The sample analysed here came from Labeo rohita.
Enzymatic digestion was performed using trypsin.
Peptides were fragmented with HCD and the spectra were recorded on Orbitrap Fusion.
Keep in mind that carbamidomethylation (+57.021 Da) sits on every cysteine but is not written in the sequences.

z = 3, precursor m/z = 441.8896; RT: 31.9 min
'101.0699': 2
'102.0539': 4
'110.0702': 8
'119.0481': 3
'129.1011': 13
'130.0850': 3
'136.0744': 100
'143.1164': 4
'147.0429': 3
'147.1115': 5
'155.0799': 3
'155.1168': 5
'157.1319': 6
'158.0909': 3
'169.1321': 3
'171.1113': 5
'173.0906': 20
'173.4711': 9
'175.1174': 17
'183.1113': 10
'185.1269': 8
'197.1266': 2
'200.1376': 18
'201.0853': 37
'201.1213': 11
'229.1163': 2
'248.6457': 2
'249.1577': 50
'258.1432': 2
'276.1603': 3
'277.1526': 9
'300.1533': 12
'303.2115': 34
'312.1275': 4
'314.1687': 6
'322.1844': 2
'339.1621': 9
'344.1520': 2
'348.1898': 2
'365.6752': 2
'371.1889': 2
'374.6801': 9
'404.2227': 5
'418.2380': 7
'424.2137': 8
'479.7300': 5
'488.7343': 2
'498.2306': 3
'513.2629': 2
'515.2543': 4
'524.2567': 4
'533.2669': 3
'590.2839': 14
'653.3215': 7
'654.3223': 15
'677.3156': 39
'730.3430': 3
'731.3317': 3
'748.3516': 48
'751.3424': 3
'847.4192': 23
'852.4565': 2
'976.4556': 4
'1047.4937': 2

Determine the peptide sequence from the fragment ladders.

Precursor m/z = 441.8896, charge = 3+, neutral mass = 1322.647 Da.

y ions: C-terminus first, starting mass water plus a proton (19.018):
y1 175.1174: +156.0996 = R
y2 303.2115: +128.0941 = K
y3 418.2380: +115.0265 = D
y4 533.2669: +115.0289 = D
y5 590.2839: +57.0170 = G
y6 677.3156: +87.0317 = S
y7 748.3516: +71.0360 = A
y8 847.4192: +99.0676 = V
y9 976.4556: +129.0364 = E
y10 1047.4937: +71.0381 = A
How far from the last y ion to MH+? 276.16 = tentatively L/I + Y, order unknown

Beginning at a proton (1.007), read the b ions from the N-terminus:
b2 277.1526: +276.1453 = tentatively L/I + Y, order unknown
b3 348.1898: +71.0372 = A

From these steps alone: <276.1453>AEVASGDDKR.

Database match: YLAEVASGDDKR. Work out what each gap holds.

YL weighs 276.147, for the gap of 276.1453.
Total: 1322.647 Da calculated, 1322.647 Da from the precursor.

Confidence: 0.99
Ions assigned:
ion	m/z
y1+	175.1174
y2+	303.2115
y3+	418.2380
y4+	533.2669
y5+	590.2839
y6+	677.3156
y6++	339.1621
y7+	748.3516
y7++	374.6801
y8+	847.4192
y8++	424.2137
y9+	976.4556
y9++	488.7343
y10+	1047.4937
y10++	524.2567
b2+	277.1526
b3+	348.1898
y1-NH3+	158.0909
y4-H2O+	515.2543
y7-H2O+	730.3430
y7-NH3+	731.3317
y7-H2O++	365.6752
y9-H2O++	479.7300
a2+	249.1577
internal VA-CO	143.1164
internal LA-CO	157.1319
internal VA	171.1113
internal AE-CO	173.0906
internal LA	185.1269
internal AE	201.0853
internal EV-CO	201.1213
internal EV	229.1163
internal VAS	258.1432
internal AEV	300.1533
internal LAE	314.1687
internal AEVA	371.1889
imm E	102.0539
imm Y	136.0744